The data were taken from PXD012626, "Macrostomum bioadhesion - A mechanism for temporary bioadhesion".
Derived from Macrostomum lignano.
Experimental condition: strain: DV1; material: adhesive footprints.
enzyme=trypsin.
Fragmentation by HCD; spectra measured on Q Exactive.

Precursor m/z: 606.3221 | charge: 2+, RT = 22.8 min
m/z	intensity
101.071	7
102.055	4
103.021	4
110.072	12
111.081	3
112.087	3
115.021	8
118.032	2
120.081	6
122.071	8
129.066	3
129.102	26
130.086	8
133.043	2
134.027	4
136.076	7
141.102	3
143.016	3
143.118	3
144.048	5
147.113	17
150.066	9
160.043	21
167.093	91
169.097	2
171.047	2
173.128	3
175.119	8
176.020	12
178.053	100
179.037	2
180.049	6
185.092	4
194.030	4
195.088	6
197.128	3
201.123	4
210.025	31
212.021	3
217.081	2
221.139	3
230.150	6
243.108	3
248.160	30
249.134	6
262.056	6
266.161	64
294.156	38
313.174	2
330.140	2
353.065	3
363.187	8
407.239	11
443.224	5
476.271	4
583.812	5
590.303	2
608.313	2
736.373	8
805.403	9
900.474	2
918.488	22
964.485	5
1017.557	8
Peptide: H[+57.0215]VISNQLDTK
Certainty: 0.45
Other candidates: [+57.0215]-HVISNQLDTK (0.45)
Localization is not certain.
Precursor neutral mass: 1210.630 Da
Labelled peaks for the first candidate: 101.071: imm. Q; 110.072: imm. H; 129.102: y1-H2O; 130.086: y1-NH3; 147.113: y1; 167.093: a1; 173.128: internal IS-CO; 201.123: internal IS; 217.081: internal DT; 230.150: y2-H2O; 243.108: internal NQ; 248.160: y2; 266.161: a2; 294.156: b2; 330.140: internal SNQ; 363.187: y3; 407.239: b3; 443.224: internal ISNQ; 476.271: y4; 590.303: b5-H2O; 608.313: b5; 736.373: b6; 805.403: y7; 900.474: y8-H2O; 918.488: y8; 964.485: b8; 1017.557: y9